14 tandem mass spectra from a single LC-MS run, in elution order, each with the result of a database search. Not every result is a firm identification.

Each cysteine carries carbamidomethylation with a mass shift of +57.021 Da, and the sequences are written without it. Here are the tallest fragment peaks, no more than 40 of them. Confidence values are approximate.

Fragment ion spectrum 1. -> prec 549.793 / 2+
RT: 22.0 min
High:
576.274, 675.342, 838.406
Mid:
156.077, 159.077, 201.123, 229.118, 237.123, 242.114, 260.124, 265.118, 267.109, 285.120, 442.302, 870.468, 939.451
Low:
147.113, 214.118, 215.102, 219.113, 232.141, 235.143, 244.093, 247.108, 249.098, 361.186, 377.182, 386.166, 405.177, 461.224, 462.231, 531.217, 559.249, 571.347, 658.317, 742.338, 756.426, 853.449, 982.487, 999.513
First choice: VENGQEPVVK (confident)
Modifications: none
Explained intensity: 21%
Bond coverage: 6 of 9
Protein match: Double-stranded RNA-specific adenosine deaminase (ADAR, A0AAA9S255)
Measured neutral mass: 1097.571 Da
Annotation: 147.113 (y1); 442.302 (y4); 571.347 (y5); 756.426 (y7); 870.468 (y8); 999.513 (y9); 229.118 (b2); 853.449 (y8-NH3); 982.487 (y9-NH3); 201.123 (a2)

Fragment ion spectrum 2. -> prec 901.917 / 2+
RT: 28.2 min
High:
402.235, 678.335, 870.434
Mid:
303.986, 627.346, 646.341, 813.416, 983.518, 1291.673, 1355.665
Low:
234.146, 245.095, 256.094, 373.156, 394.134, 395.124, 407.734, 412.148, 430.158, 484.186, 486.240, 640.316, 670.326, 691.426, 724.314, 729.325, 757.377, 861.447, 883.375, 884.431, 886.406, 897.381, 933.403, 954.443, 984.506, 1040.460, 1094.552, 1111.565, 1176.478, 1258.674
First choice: GSSSEPM[Oxidation]QLGGEPQPASK (probable)
Modifications: oxidation on M7
Explained intensity: 73%
Bond coverage: 8 of 17
Protein match: Protein transport protein sec16 (SEC16A, F1N6K7)
Measured neutral mass: 1801.819 Da
Annotation: 234.146 (y2); 402.235 (y4); 627.346 (y6); 813.416 (y8); 870.434 (y9); 983.518 (y10); 1111.565 (y11); 1355.665 (y13); 678.335 (y13²⁺); 933.403 (b9); 1176.478 (b12); 1094.552 (y11-NH3); 1291.673 (y13-CH4SO); 646.341 (y13-CH4SO²⁺); 430.158 (b5-H2O); 245.095 (int PM[Oxidation]); 373.156 (int PM[Oxidation]Q); 486.240 (int PM[Oxidation]QL)

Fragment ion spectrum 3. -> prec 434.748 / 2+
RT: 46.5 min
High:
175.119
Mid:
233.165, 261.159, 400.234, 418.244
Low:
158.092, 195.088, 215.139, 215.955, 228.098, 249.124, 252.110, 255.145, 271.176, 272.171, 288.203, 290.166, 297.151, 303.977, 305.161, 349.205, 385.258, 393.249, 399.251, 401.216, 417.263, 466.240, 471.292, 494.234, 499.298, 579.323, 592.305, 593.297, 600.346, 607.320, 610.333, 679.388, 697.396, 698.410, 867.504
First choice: [Acetyl]-AGGAVPNLK (probable)
Modifications: acetylation on the N-terminus
Explained intensity: 2%
Bond coverage: 3 of 8
Protein match: Fetal and adult testis-expressed transcript protein homolog (FATE1, Q95LA0)
Measured neutral mass: 867.481 Da
Annotation: 471.292 (y4); 698.410 (y7); 228.098 (b3)

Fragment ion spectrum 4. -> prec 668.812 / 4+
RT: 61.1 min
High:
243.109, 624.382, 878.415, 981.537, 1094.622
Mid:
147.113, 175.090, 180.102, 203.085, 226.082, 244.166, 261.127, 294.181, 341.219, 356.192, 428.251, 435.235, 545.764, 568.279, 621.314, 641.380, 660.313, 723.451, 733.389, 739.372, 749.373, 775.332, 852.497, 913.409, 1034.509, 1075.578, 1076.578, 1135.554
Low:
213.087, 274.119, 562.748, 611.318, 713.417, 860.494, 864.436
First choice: STSHVVQPSSLSNMEADHNDLEFK (possible)
Measured neutral mass: 2671.219 Da
Annotation: 147.113 (y1); 294.181 (y2); 775.332 (y13²⁺); 611.318 (b6); 739.372 (b7)
Probably co-isolated: NQLEEVPAALPR [z=2] - 243.109 (b2); 356.192 (b3); 624.382 (y6); 723.451 (y7); 852.497 (y8); 981.537 (y9); 1094.622 (y10)

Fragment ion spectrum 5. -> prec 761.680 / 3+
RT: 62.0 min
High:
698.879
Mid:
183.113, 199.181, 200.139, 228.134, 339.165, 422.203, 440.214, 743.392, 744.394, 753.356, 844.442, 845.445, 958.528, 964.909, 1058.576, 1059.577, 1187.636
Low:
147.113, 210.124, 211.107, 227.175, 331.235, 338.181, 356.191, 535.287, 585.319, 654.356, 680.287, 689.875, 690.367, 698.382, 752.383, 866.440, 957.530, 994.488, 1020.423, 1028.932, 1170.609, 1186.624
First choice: LLQAETERLEGWCCQM[Oxidation]DK (possible)
Measured neutral mass: 2282.018 Da
Annotation: 147.113 (y1); 964.909 (y15²⁺); 1028.932 (y16²⁺); 227.175 (b2); 1020.423 (y16-NH3²⁺); 199.181 (a2)

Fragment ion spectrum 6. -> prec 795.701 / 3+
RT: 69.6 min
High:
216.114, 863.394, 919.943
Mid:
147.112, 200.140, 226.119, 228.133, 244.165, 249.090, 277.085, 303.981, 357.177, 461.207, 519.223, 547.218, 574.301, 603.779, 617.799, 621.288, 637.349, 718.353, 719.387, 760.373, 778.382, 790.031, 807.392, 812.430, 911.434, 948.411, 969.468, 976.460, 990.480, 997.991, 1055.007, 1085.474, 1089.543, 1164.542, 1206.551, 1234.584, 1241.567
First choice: M[Oxidation]ENGVLGNALEGVHVEEEEGEK (probable)
Modifications: oxidation on M1
Explained intensity: 45%
Bond coverage: 9 of 21
Protein match: Nuclear autoantigenic sperm protein (NASP, Q2T9P4)
Measured neutral mass: 2384.081 Da
Annotation: 147.112 (y1); 948.411 (y8); 1085.474 (y9); 1241.567 (y11); 621.288 (y11²⁺); 863.394 (y16²⁺); 919.943 (y17²⁺); 969.468 (y18²⁺); 997.991 (y19²⁺); 1055.007 (y20²⁺); 277.085 (b2); 547.218 (b5); 911.434 (y17-NH3²⁺); 760.373 (b15-NH3²⁺); 249.090 (a2); 519.223 (a5); 790.031 (precursor-NH3³⁺)

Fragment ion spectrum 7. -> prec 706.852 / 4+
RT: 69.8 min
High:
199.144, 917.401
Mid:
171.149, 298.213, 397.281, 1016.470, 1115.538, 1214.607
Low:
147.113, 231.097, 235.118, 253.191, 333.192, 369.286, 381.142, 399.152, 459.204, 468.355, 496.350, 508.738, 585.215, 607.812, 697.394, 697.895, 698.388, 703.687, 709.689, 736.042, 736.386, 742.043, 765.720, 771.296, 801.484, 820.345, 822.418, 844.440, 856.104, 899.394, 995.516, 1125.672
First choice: EETGLAPHTSDSESGRLPEEIILSEK (probable)
Modifications: none
Explained intensity: 6%
Bond coverage: 6 of 25
Protein match: Synaptopodin-2 (SYNPO2, A0AAA9SG98)
Measured neutral mass: 2823.379 Da
Annotation: 147.113 (y1); 709.689 (y19³⁺); 742.043 (y20³⁺); 765.720 (y21³⁺); 822.418 (y23³⁺); 856.104 (y24³⁺); 399.152 (b4-H2O); 231.097 (a2)
Probably co-isolated: VVVVVPNEEDWK [z=2] - 199.144 (b2); 298.213 (b3); 333.192 (y2); 397.281 (b4); 496.350 (b5); 820.345 (y6); 917.401 (y7); 1016.470 (y8); 1115.538 (y9); 1214.607 (y10)

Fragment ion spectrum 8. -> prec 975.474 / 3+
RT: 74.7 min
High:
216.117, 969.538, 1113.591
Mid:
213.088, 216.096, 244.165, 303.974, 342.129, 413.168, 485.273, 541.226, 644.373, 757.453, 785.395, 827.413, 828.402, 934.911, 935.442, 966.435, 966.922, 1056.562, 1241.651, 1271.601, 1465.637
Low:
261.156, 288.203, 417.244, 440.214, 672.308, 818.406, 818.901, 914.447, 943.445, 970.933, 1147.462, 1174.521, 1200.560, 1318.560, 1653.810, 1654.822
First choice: ALQACQLESQAAPDEAQGSPDLGAVELR (probable)
Modifications: only the fixed ones
Explained intensity: 62%
Bond coverage: 13 of 27
Protein match: Serine/threonine-protein kinase N1 (PKN1, A1A4I4)
Measured neutral mass: 2923.400 Da
Annotation: 288.203 (y2); 417.244 (y3); 644.373 (y6); 757.453 (y7); 969.538 (y9); 485.273 (y9²⁺); 1056.562 (y10); 1113.591 (y11); 1241.651 (y12); 1653.810 (y16); 827.413 (y16²⁺); 672.308 (b6); 785.395 (b7); 914.447 (b8); 1200.560 (b11); 1271.601 (b12); 818.406 (y16-H2O²⁺); 818.901 (y16-NH3²⁺); 213.088 (int PD); 216.096 (int SQ); 342.129 (int PDE); 413.168 (int APDE); 541.226 (int PDEAQ); 1654.822 (y16 13C)

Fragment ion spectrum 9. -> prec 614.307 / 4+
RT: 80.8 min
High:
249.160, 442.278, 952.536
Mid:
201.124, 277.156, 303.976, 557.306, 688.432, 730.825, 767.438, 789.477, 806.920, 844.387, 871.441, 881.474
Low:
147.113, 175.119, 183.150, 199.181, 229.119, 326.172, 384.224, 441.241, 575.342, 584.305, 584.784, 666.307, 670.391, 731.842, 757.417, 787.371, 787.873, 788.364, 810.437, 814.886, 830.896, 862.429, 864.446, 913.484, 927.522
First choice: EGALHREEM[Oxidation]VYELNPLDPLGR (probable)
Modifications: oxidation on M9
Explained intensity: 38%
Bond coverage: 9 of 20
Measured neutral mass: 2453.199 Da
Annotation: 175.119 (y1); 442.278 (y4); 557.306 (y5); 670.391 (y6); 767.438 (y7); 384.224 (y7²⁺); 881.474 (y8); 441.241 (y8²⁺); 584.784 (b10²⁺); 666.307 (b11²⁺); 730.825 (b12²⁺); 787.371 (b13²⁺); 844.387 (b14²⁺); 864.446 (y8-NH3); 326.172 (int PLD); 787.873 (b13²⁺ 13C)

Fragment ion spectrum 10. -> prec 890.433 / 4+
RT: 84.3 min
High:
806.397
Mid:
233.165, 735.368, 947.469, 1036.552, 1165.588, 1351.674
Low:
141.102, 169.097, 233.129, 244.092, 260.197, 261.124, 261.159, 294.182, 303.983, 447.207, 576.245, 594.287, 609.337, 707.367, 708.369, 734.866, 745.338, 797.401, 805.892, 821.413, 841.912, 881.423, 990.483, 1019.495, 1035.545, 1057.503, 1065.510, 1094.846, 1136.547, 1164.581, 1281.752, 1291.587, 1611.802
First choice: LFQDSGAPDGTLNIIHGQHEAVNFICDHPDIK (possible)
Measured neutral mass: 3557.703 Da
Annotation: 260.197 (y2); 609.337 (y5); 1065.510 (y18²⁺); 947.469 (y25³⁺); 1057.503 (y29³⁺); 261.159 (b2); 233.165 (a2)

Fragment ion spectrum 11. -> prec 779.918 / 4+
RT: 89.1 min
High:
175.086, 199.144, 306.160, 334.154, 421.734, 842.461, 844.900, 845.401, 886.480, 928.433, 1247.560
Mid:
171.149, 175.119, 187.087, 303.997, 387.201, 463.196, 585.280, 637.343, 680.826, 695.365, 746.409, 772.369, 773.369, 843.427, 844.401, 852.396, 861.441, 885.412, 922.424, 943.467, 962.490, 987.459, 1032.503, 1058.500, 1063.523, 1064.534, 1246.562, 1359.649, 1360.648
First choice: ALHPQEPLPPIQQHILSM[Oxidation]LDPPTEVTAK (possible)
Measured neutral mass: 3115.643 Da
Annotation: 842.461 (y8); 421.734 (y8²⁺); 962.490 (y17²⁺); 387.201 (b7²⁺); 886.480 (b8)

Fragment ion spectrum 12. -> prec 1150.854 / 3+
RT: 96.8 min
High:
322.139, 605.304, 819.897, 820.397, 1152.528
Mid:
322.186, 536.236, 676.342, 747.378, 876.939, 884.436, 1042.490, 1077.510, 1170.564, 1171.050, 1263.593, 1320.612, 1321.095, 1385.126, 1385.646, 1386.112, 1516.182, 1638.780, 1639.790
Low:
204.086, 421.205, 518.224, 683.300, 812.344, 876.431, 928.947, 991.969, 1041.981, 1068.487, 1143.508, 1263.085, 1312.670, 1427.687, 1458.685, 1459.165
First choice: TGYVDFENGQWATDDIPDDLNSIHAAPGEFR (confident)
Modifications: none
Explained intensity: 70%
Bond coverage: 15 of 30
Protein match: Double-stranded RNA-specific adenosine deaminase (ADAR, A0AAA9S255)
Measured neutral mass: 3449.540 Da
Annotation: 322.186 (y2); 605.304 (y5); 676.342 (y6); 747.378 (y7); 884.436 (y8); 1638.780 (y15); 819.897 (y15²⁺); 876.431 (y16²⁺); 1041.981 (y19²⁺); 1077.510 (y20²⁺); 1263.085 (y23²⁺); 322.139 (b3); 421.205 (b4); 536.236 (b5); 683.300 (b6); 812.344 (b7); 1068.487 (y20-H2O²⁺); 518.224 (b5-H2O); 820.397 (y15²⁺ 13C); 876.939 (y16²⁺ 13C); 1042.490 (y19²⁺ 13C); 1263.593 (y23²⁺ 13C); 1639.790 (y15 13C)

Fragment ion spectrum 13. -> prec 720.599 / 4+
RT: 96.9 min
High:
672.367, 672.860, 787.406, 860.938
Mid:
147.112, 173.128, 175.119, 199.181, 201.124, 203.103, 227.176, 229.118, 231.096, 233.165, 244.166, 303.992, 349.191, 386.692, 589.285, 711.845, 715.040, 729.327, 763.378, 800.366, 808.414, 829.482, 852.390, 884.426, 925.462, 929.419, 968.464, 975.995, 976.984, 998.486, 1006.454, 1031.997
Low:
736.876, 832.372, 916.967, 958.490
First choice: VSHQGYGAETEFTEPRVLDLWDMAK (probable)
Modifications: none
Explained intensity: 52%
Bond coverage: 11 of 24
Protein match: LDL receptor related protein associated protein 1 (LRPAP1, A0A3Q1MD85)
Measured neutral mass: 2878.367 Da
Annotation: 147.112 (y1); 349.191 (y3); 763.378 (y6); 672.367 (y11²⁺); 736.876 (y12²⁺); 787.406 (y13²⁺); 860.938 (y14²⁺); 925.462 (y15²⁺); 975.995 (y16²⁺); 729.327 (b7); 800.366 (b8); 929.419 (b9); 201.124 (y2-NH3); 1031.997 (y17-NH3²⁺); 203.103 (int ET-CO); 229.118 (int LD); 231.096 (int ET)

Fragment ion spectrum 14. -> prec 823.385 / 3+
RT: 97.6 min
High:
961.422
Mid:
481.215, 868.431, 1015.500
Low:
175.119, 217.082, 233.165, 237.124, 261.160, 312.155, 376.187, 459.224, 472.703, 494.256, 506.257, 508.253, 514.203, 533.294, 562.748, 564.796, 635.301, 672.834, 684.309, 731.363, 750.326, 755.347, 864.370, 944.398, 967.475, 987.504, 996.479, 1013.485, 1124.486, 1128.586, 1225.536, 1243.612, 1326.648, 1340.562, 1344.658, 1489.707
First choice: DNFHGLAIFLDTYPNDETTER (confident)
Modifications: none
Explained intensity: 92%
Bond coverage: 14 of 20
Protein match: LMAN2 protein (LMAN2, A6QP36)
Measured neutral mass: 2467.133 Da
Annotation: 175.119 (y1); 506.257 (y4); 635.301 (y5); 750.326 (y6); 864.370 (y7); 961.422 (y8); 481.215 (y8²⁺); 1124.486 (y9); 562.748 (y9²⁺); 1225.536 (y10); 1340.562 (y11); 514.203 (b4); 684.309 (b6); 755.347 (b7); 868.431 (b8); 1015.500 (b9); 508.253 (b9²⁺); 1128.586 (b10); 564.796 (b10²⁺); 1243.612 (b11); 1344.658 (b12); 672.834 (b12²⁺); 944.398 (y8-NH3); 472.703 (y8-NH3²⁺); 1326.648 (b12-H2O); 1489.707 (b13-H2O); 987.504 (a9); 217.082 (int DT); 233.165 (int IF-CO); 261.160 (int IF); 376.187 (int FLD)

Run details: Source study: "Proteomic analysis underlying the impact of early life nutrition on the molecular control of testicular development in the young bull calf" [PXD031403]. This sample is of Bos taurus origin. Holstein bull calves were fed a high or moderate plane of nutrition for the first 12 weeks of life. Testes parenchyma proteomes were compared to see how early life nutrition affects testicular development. Sample details: material: testes parenchyma. Cleaved with trypsin. Spectra from Q Exactive, fragmentation method HCD.